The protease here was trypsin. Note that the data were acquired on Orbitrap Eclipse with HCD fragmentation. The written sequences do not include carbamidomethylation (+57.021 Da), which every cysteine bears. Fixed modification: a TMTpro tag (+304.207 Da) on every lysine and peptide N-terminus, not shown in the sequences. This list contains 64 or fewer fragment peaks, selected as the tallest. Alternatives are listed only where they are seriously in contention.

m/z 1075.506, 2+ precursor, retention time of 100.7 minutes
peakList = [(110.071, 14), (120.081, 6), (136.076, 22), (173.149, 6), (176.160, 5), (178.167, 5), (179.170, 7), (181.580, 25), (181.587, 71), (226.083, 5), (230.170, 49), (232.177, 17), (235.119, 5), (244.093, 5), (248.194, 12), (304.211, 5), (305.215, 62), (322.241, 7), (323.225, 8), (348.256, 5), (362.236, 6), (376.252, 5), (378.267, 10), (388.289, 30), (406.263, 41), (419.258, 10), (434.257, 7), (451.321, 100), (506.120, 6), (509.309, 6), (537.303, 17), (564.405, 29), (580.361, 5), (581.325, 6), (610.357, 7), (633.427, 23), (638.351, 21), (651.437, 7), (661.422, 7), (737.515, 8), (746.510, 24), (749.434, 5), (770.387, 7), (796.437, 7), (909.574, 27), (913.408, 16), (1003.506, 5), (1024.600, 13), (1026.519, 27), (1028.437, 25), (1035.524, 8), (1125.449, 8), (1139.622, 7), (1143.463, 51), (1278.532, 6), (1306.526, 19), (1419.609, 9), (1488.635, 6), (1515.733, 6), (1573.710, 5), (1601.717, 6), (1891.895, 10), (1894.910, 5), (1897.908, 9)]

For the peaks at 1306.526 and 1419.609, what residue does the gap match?
Observed 113.083, residue mass 113.084, matched to leucine or isoleucine (L/I).

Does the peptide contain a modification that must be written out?
Yes, it has phosphorylation on S10.

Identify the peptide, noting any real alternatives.
TMTCDDDYLS(ph)LK
How sure: very high

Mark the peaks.
136.076 -> immonium Y | 305.215 -> intact tag | 378.267 -> a1 | 406.263 -> b1 | 451.321 -> y1 | 506.120 -> internal CDDD | 509.309 -> a2 | 537.303 -> b2 | 564.405 -> y2 | 610.357 -> a3 | 633.427 -> y3-H3PO4 | 638.351 -> b3 | 746.510 -> y4-H3PO4 | 909.574 -> y5-H3PO4 | 913.408 -> b5 | 1024.600 -> y6-H3PO4 | 1026.519 -> precursor-H3PO4^2 | 1028.437 -> b6 | 1125.449 -> b7-H2O | 1139.622 -> y7-H3PO4 | 1143.463 -> b7 | 1278.532 -> a8 | 1306.526 -> b8 | 1419.609 -> b9 | 1488.635 -> b10-H3PO4 | 1515.733 -> y10-H3PO4 | 1601.717 -> b11-H3PO4

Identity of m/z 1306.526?
m/z 1306.526 is assigned as b8, that is, the first 8 residues (TMTCDDDY), charge 1+.

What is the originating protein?
non-specific serine/threonine protein kinase (PF3D7_0805700, C0H4R8), residues 15 to 26.

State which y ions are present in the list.
y1 and y2.